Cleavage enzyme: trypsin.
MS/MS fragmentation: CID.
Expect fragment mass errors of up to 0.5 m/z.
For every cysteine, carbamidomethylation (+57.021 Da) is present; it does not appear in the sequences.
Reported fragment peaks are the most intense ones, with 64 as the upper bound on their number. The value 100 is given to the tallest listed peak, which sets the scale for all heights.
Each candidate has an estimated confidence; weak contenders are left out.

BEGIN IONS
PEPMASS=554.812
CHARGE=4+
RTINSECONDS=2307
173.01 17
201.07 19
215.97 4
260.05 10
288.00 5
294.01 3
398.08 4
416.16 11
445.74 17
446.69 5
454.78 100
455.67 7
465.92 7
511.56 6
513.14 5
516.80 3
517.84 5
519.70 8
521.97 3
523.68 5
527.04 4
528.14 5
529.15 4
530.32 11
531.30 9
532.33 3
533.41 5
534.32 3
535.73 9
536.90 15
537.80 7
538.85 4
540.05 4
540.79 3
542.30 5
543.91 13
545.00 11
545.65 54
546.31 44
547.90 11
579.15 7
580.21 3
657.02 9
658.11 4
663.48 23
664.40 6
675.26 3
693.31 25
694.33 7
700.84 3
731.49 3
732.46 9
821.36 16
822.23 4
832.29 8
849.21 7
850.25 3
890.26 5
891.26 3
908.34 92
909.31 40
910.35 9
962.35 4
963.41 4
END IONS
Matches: {"QLWFRGLRTQVTAEELLR": "almost certain, 99%"}
Modified residues: none | Bonds covered: 5 of 17 | Order not shown by the fragments: Q1-F4, G6-V11, T12-E14, L16-R18
Peak annotations: y3 2+ = 201.07, y7 2+ = 416.16, y4 = 530.32, b11 2+ = 693.31, b5 = 731.49, y14 2+ = 821.36, b15 2+ = 908.34